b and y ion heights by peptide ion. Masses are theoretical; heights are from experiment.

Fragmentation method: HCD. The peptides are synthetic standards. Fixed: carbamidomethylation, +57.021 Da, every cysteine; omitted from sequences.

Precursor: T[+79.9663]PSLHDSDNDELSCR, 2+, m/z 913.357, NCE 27
peak 279.074 I=0.01 <b2>
peak 335.150 I=0.02 <y2>
peak 422.182 I=0.04 <y3>
peak 535.266 I=0.05 <y4>
peak 664.308 I=0.08 <y5>
peak 674.265 I=0.21 <y11(2+)>
peak 730.807 I=0.21 <y12(2+)>
peak 774.323 I=0.53 <y13(2+)>
peak 822.850 I=1.00 <y14(2+)>
peak 893.378 I=0.09 <y7>
peak 1008.405 I=0.04 <y8>
peak 1095.437 I=0.15 <y9>
peak 1210.464 I=0.19 <y10>
peak 1347.523 I=0.13 <y11>
peak 1460.607 I=0.05 <y12>

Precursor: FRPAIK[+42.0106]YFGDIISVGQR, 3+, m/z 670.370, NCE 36
peak 175.119 I=0.14 <y1>
peak 303.178 I=0.02 <y2>
peak 304.177 I=0.13 <b2>
peak 360.199 I=0.29 <y3>
peak 378.232 I=0.39 <b6(2+)>
peak 459.267 I=0.21 <y4>
peak 459.763 I=0.16 <b7(2+)>
peak 472.267 I=0.04 <b4>
peak 533.298 I=0.03 <b8(2+)>
peak 546.299 I=1.00 <y5>
peak 585.351 I=0.27 <b5>
peak 659.383 I=0.86 <y6>
peak 755.456 I=0.67 <b6>
peak 772.468 I=0.35 <y7>
peak 887.495 I=0.21 <y8>
peak 918.520 I=0.49 <b7>
peak 944.516 I=0.63 <y9>
peak 1065.588 I=0.07 <b8>
peak 1091.584 I=0.28 <y10>
peak 1122.609 I=0.03 <b9>
peak 1237.636 I=0.88 <b10>
peak 1254.648 I=0.17 <y11>
peak 1350.720 I=0.09 <b11>

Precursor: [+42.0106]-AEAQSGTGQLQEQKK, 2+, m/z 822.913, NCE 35
peak 147.113 I=0.09 <y1>
peak 243.098 I=1.00 <b2>
peak 275.208 I=0.14 <y2>
peak 314.135 I=0.56 <b3>
peak 403.266 I=0.12 <y3>
peak 442.193 I=0.06 <b4>
peak 479.769 I=0.02 <y8(2+)>
peak 529.225 I=0.07 <b5>
peak 530.293 I=0.02 <y9(2+)>
peak 532.309 I=0.17 <y4>
peak 558.804 I=0.02 <y10(2+)>
peak 602.320 I=0.04 <y11(2+)>
peak 660.367 I=0.15 <y5>
peak 666.349 I=0.01 <y12(2+)>
peak 687.294 I=0.02 <b7>
peak 701.868 I=0.01 <y13(2+)>
peak 773.452 I=0.16 <y6>
peak 901.510 I=0.03 <y7>
peak 958.532 I=0.18 <y8>
peak 1059.579 I=0.08 <y9>
peak 1116.601 I=0.19 <y10>
peak 1203.633 I=0.30 <y11>
peak 1331.691 I=0.02 <y12>
peak 1402.729 I=0.02 <y13>